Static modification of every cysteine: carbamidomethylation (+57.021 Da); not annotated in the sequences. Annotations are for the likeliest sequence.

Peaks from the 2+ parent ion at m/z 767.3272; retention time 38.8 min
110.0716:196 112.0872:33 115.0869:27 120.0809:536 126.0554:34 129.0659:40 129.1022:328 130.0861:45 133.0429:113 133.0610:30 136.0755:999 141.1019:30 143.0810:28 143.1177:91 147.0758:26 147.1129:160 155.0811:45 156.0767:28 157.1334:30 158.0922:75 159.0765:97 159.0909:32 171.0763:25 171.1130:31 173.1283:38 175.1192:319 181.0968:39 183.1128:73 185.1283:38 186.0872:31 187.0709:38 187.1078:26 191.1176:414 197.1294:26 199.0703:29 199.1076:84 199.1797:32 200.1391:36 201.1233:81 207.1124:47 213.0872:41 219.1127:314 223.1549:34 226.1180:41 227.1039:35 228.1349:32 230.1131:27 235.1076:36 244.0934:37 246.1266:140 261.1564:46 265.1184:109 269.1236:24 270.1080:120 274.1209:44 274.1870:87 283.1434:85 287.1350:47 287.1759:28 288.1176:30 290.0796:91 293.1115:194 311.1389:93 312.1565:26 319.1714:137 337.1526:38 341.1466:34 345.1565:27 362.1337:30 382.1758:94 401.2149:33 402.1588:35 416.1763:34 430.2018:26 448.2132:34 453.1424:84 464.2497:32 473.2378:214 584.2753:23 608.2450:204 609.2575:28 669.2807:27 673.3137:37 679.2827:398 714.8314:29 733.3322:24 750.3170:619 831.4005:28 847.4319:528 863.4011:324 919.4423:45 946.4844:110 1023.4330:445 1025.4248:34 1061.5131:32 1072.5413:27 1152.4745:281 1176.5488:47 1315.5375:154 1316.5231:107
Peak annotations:
175.1192 y1 +R
319.1714 y3 +GS
448.2132 y4 +E
608.2450 y5 +C
679.2827 y6 +A
750.3170 y7 +A
863.4011 y8 +L
1023.4330 y9 +C
1152.4745 y10 +E
1315.5375 y11 +Y
219.1127 b2 +AF
382.1758 b3 +Y
158.0922 y1-NH3
430.2018 y4-H2O
191.1176 a2
115.0869 AA-CO internal
143.0810 AA internal
157.1334 LA-CO internal
159.0765 EG-CO internal
185.1283 LA internal
187.0709 EG internal
246.1266 CL-CO internal
265.1184 YE-CO internal
274.1209 CL internal
283.1434 FY-CO internal
290.0796 EC internal
293.1115 YE internal
311.1389 FY internal
345.1565 CLA internal
453.1424 YEC internal
112.0872 imm R-NH3
120.0809 imm F
133.0429 imm C(cam)
136.0755 imm Y
Shortlist:
1. AFYECLAACEGSR (very strong, 99%)
PTMs: only the fixed ones | Chemical formula: C64H96N18O22S2 | Calculated monoisotopic mass: 1532.6388 Da | Share of listed intensity explained: 63% | Cleavages seen: 10 of 12 | Order taken from the database: A1-F2, G11-S12

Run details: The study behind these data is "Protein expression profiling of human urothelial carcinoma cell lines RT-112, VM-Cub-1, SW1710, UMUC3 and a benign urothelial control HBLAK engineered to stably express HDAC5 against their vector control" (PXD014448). Biological source: Homo sapiens. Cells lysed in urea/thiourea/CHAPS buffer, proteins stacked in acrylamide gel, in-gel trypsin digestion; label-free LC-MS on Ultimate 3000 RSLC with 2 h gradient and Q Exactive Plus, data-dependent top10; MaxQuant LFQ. The sample: strain: HBLAK; material: cultured cells; genotype: empty vector control; health: benign urothelial; medium: CnT-Prime epithelial culture medium. The peptides result from digestion with trypsin. Frag. method: HCD.